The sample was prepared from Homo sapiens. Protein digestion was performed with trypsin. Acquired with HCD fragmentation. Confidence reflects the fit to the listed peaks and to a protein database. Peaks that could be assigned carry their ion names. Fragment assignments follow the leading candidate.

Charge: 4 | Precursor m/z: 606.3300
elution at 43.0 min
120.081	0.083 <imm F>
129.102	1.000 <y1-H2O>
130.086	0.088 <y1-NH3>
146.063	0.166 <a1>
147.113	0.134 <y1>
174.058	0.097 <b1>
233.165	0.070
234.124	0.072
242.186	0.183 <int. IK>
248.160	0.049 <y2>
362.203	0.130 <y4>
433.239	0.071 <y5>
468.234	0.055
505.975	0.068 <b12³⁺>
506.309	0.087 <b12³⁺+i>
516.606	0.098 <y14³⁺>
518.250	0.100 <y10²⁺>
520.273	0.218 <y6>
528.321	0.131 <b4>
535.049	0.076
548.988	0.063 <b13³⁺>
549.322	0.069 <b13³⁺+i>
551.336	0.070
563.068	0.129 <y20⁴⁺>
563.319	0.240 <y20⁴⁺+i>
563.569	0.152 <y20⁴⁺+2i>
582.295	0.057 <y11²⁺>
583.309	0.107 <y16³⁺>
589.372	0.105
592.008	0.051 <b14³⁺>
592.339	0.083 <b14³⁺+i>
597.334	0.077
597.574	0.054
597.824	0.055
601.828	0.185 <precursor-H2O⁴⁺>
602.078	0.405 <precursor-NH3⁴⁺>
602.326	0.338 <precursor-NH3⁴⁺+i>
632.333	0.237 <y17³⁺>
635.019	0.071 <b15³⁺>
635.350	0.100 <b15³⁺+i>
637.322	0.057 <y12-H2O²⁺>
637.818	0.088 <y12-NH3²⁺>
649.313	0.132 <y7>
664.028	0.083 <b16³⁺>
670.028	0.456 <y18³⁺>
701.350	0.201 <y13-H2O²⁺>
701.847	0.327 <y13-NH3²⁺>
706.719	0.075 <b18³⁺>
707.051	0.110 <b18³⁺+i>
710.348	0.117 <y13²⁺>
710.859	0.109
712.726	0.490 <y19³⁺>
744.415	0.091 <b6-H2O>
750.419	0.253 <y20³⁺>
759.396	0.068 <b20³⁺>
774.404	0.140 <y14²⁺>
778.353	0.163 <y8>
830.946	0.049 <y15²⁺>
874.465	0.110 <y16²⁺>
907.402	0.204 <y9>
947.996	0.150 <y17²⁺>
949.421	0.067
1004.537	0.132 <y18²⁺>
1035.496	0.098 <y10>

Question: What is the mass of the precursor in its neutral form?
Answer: 2421.291 Da, from (m/z − 1.00728) × 4.

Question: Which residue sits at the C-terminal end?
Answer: Lysine, written K.

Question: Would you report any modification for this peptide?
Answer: Yes, the following: acetylation on the N-terminus.

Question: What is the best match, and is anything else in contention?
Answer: [Acetyl]-MIKLFSLKQQKKEEESAGGTK (0.99)